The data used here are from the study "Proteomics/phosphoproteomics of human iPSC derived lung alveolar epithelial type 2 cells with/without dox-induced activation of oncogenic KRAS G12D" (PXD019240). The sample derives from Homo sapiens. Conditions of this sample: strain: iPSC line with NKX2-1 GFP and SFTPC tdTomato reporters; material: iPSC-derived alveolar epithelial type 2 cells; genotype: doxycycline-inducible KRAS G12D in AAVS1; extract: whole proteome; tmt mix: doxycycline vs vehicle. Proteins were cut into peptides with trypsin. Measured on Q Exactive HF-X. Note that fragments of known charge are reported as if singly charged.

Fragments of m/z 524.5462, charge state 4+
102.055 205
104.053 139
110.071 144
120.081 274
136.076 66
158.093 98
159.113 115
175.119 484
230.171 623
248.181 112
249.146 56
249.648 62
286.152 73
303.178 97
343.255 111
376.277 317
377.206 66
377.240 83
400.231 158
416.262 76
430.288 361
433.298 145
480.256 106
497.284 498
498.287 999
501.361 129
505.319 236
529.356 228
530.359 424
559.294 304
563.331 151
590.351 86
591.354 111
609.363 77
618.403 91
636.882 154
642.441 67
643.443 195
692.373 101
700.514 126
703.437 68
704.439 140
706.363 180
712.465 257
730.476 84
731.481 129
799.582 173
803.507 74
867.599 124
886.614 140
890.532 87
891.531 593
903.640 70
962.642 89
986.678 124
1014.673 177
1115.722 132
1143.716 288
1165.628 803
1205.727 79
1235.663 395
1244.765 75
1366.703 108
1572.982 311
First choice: [TMT6plex]-K[TMT6plex]LVSQEEMEFIQR
Confidence: firm
Could also be: none close
Chemical formula: C87[13C]8H157N21[15N]2O27S
Calculated monoisotopic mass: 2094.1549 Da
Explained intensity: 29%
Bonds covered: 11 of 12
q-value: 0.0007
Protein: Alpha-ketoglutarate dehydrogenase component 4 (KGD4, P82909)
Position in protein: 87-99
Protein's organism: Homo sapiens
Residues whose order the peaks leave open: K1-L2
Ions assigned: Imm-E = 102.055 | Imm-M = 104.053 | Imm-F = 120.081 | y1-NH3 = 158.093 | y1 = 175.119 | cleaved tag = 230.171 | y2-NH3 = 286.152 | y2 = 303.178 | y3 = 416.262 | y4 = 563.331 | b7++ = 636.882 | y5 = 692.373 | b2 = 700.514 | b3 = 799.582 | b4 = 886.614 | a5 = 986.678 | b5 = 1014.673 | a6 = 1115.722 | b6 = 1143.716